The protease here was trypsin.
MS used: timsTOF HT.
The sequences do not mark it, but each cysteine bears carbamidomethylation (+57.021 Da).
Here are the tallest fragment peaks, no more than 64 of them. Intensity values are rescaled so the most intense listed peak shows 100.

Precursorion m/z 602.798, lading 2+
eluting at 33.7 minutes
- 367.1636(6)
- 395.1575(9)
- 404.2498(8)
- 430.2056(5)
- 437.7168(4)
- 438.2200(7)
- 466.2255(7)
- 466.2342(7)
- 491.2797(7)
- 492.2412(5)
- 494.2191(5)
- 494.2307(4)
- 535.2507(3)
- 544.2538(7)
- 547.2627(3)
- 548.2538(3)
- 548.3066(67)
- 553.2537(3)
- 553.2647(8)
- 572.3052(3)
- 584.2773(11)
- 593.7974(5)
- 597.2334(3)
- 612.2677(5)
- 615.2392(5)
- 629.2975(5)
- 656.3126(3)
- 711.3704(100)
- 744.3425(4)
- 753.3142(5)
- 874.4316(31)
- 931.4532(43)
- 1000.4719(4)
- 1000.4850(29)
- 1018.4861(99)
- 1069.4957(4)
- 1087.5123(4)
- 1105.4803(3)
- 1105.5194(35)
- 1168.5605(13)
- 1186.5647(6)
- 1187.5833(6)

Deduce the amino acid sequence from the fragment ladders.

Charge 2+ and m/z 602.798 put the neutral mass of the precursor at 1203.581 Da.

y ladder, read from the C-terminal end, beginning with water plus a proton (19.018):
y(n) 404.2498: +385.2320 = a stretch that the mass alone does not identify
y(n) 491.2797: +87.0299 = S
y(n) 548.3066: +57.0269 = G
y(n) 711.3704: +163.0638 = Y
y(n) 874.4316: +163.0612 = Y
y(n) 931.4532: +57.0216 = G
y(n) 1018.4861: +87.0329 = S
y(n) 1105.5194: +87.0333 = S
Last y ion to whole peptide (MH+): 99.07 = V

That gives VSSGYYGS[gap 385.2320]; these steps do not settle the rest.

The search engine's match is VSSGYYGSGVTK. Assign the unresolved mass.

GVTK accounts for the 385.2320 gap (calc. 385.233).
The whole peptide comes to 1203.577 Da, against 1203.581 measured.

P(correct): 0.99
Assignments: 404.2498 y4+ | 491.2797 y5+ | 548.3066 y6+ | 711.3704 y7+ | 874.4316 y8+ | 437.7168 y8++ | 931.4532 y9+ | 466.2255 y9++ | 1018.4861 y10+ | 1105.5194 y11+ | 553.2647 y11++ | 494.2191 b5+ | 1000.4719 y10-H2O+ | 1087.5123 y11-H2O+ | 544.2538 y11-H2O++ | 593.7974 prec-H2O++ | 395.1575 internal SSGY